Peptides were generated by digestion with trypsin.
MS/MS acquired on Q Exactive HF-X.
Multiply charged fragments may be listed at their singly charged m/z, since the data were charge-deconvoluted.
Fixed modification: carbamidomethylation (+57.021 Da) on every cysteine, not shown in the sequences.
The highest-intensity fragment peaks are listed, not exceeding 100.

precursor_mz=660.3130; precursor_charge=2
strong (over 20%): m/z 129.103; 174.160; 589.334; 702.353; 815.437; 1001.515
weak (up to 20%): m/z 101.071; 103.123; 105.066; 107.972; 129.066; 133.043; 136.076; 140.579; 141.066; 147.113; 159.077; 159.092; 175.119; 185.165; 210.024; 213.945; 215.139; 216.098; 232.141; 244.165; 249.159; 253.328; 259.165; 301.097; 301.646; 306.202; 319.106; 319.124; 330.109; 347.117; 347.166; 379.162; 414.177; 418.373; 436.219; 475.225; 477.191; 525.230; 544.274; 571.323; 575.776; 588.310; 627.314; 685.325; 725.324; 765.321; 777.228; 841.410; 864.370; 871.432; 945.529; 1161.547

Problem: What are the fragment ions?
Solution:
175.119 y1 +R
232.141 y2 +G
347.166 y3 +D
475.225 y4 +Q
588.310 y5 +I
702.353 y6 +N
815.437 y7 +L
1001.515 y8 +W
1161.547 y9 +C
159.077 b2 +GT
319.106 b3 +C
685.325 y6-NH3
141.066 b2-H2O
301.097 b3-H2O
101.071 Imm-Q
133.043 Imm-C(cam)
159.092 Imm-W

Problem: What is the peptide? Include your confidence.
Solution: GTCWLNIQDGR [99%]

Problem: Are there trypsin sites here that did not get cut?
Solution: Missed sites: 0.

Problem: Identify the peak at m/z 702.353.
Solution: The ion at m/z 702.353 is y6, corresponding to the last 6 residues (NIQDGR), charge 1+.